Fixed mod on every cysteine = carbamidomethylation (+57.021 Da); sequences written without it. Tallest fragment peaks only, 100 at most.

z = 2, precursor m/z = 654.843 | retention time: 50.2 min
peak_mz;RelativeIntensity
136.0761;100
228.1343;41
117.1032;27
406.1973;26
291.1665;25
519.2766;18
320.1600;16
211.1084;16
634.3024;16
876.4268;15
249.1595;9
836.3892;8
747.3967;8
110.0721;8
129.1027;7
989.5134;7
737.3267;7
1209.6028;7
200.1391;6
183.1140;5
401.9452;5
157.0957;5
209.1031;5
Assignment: VGYIELDLN[Deamidated]SGK (confidence 99%)
Modified residues: deamidation on N9
Chemical formula: C58H93N13O21
Cleavages seen: 9 of 11
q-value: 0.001
From protein: Beta-lactamase (A0A1U7PGS7)
Organism: Bacillus subtilis
Observed mass: 1307.671 Da
Peak labels:
129.1027: a(2)
136.0761: Imm-Y
157.0957: b(2)
291.1665: y(3)
320.1600: b(3)
406.1973: y(4)
519.2766: y(5)
634.3024: y(6)
747.3967: y(7)
876.4268: y(8)
989.5134: y(9)
1209.6028: y(11)

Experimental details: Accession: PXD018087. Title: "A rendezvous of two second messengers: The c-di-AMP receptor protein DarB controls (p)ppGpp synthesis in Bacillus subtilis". The sample derives from Bacillus subtilis subsp. subtilis str. 168. The study sought binding partners of the c-di-AMP receptor protein DarB in Bacillus subtilis. His-tagged DarB immobilised on a Ni-NTA column was incubated with B. subtilis crude extract, with an empty vector column as control. In vivo, Strep-tagged DarB or an empty vector was enriched from cells grown at low or high potassium, and co-eluting proteins were identified by LC-MS/MS of gel bands. The sample was digested using trypsin. Ions fragmented via HCD.